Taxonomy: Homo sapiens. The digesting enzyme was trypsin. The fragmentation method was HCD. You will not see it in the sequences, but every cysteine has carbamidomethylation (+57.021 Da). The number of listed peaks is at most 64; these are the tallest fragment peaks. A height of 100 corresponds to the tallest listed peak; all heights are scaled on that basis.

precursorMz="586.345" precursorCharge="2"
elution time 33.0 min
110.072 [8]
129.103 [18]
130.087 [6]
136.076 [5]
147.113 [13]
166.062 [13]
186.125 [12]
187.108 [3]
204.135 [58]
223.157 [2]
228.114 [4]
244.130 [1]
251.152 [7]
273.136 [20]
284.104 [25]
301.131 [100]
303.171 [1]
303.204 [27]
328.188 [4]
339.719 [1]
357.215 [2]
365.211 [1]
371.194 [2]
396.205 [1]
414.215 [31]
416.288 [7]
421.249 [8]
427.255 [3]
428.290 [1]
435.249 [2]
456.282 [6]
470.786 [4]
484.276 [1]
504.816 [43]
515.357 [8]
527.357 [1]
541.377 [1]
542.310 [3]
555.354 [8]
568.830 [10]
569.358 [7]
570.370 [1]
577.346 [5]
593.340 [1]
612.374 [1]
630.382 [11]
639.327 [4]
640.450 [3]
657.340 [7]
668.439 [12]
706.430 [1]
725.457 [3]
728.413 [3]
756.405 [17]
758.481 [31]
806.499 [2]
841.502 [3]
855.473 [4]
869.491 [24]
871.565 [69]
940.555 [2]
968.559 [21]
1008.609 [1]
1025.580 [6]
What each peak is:
immonium H	110.072
y(1)-H2O	129.103
y(1)-NH3	130.087
immonium Y	136.076
y(1)	147.113
y(2)-H2O	186.125
y(2)-NH3	187.108
y(2)	204.135
internal HL-CO	223.157
internal KD	244.130
internal HL	251.152
a(2)	273.136
b(2)	301.131
y(3)	303.204
internal DVI	328.188
internal LKD	357.215
b(3)-H2O	396.205
b(3)	414.215
y(4)	416.288
internal DVIV	427.255
b(7)^2+	435.249
internal LKDV	456.282
y(9)^2+	504.816
y(5)	515.357
b(4)	542.310
parent-H2O^2+	577.346
y(6)-H2O	612.374
y(6)	630.382
b(5)-H2O	639.327
b(5)	657.340
a(6)	728.413
b(6)	756.405
y(7)	758.481
a(7)	841.502
b(7)	869.491
y(8)	871.565
b(8)	968.559
b(9)	1025.580
Peptide call: YHLKDVIVGK - almost certain, 99%
Modified residues: none
Calculated mass: 1170.6761 Da
Share of listed intensity explained: 83%
Observed mass: 1170.675 Da